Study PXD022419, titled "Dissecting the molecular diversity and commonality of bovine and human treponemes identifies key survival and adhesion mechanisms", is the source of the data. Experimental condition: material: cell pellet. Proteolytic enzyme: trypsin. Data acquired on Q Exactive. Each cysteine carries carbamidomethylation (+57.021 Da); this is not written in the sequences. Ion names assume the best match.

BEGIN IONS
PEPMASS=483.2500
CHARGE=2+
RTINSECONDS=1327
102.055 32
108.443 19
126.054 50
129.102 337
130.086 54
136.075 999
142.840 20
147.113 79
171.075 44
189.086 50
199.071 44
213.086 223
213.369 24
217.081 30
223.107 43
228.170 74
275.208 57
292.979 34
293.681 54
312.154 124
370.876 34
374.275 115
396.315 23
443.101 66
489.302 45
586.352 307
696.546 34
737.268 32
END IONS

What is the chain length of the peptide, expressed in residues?
Length: 8 residues.

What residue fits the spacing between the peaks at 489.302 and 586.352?
The gap is 97.050, which matches proline (P), residue mass 97.053.

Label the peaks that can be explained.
[(147.11, "y1"), (275.21, "y2"), (374.28, "y3"), (489.30, "y4"), (586.35, "y5"), (293.68, "y5^2+"), (217.08, "b2"), (129.10, "y1-18"), (130.09, "y1-17"), (199.07, "b2-18"), (102.06, "a1"), (189.09, "a2"), (213.09, "int(PD)"), (228.17, "int(VK)"), (312.15, "int(PDV)"), (136.08, "imm. Y")]

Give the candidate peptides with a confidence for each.
ESYPDVKK
Confidence: secure
Could also be: nothing close